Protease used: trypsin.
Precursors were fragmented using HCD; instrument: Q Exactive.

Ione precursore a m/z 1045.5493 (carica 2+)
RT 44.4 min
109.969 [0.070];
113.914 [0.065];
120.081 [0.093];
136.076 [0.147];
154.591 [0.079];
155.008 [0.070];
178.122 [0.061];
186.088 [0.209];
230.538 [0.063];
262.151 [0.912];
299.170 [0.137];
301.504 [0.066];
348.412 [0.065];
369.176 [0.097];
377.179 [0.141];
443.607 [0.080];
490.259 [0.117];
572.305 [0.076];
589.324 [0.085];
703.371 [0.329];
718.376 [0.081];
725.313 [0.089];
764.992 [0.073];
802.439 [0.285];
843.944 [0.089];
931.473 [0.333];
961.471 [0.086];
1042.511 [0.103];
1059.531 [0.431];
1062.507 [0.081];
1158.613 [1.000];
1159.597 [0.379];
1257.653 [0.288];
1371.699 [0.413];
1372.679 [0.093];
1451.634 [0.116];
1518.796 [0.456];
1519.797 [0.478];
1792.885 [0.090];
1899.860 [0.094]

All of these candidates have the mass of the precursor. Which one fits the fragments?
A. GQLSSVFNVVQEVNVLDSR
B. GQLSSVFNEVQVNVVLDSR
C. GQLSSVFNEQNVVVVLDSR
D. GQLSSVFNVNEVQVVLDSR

A; GQLSSVFNVVQEVNVLDSR.

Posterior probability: 0.99
Assignments:
immonium F: 120.081
b2: 186.088
y2: 262.151
b3: 299.170
b4-NH3: 369.176
y3: 377.179
y4: 490.259
b6: 572.305
y5: 589.324
y6: 703.371
y7: 802.439
y15-H2O++: 843.944
y8: 931.473
y9-NH3: 1042.511
y9: 1059.531
y10: 1158.613
b11: 1159.597
y12: 1371.699
y13: 1518.796
y13 isotope: 1519.797